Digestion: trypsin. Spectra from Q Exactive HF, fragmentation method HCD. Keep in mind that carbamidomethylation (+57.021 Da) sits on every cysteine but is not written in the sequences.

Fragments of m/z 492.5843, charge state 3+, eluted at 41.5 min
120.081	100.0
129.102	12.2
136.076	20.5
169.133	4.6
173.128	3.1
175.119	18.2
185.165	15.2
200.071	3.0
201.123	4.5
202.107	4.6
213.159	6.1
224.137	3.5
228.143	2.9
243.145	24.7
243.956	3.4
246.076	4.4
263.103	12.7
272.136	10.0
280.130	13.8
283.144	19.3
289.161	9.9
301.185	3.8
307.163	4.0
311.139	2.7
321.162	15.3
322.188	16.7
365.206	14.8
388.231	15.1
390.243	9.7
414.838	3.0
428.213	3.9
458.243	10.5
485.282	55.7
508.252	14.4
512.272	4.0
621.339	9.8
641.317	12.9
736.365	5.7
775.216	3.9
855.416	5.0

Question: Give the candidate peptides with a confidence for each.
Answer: {"ARHFEVDLGEFR": "99%"}

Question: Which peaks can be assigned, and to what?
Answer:
Imm-F	120.081
y1	175.119
b2	228.143
b5 2+	321.162
y2	322.188
b3	365.206
b7 2+	428.213
y4	508.252
b4	512.272
y5	621.339
b5	641.317
y6	736.365
b7	855.416

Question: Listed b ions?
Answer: b2, b3, b4, b5 and b7.

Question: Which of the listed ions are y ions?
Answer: y1, y2, y4, y5 and y6.

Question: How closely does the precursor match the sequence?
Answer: The expected m/z is 492.5845, making the error -0.4 ppm.

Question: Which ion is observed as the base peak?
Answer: m/z: 120.081 | Ion: Imm-F | Description: the immonium ion of phenylalanine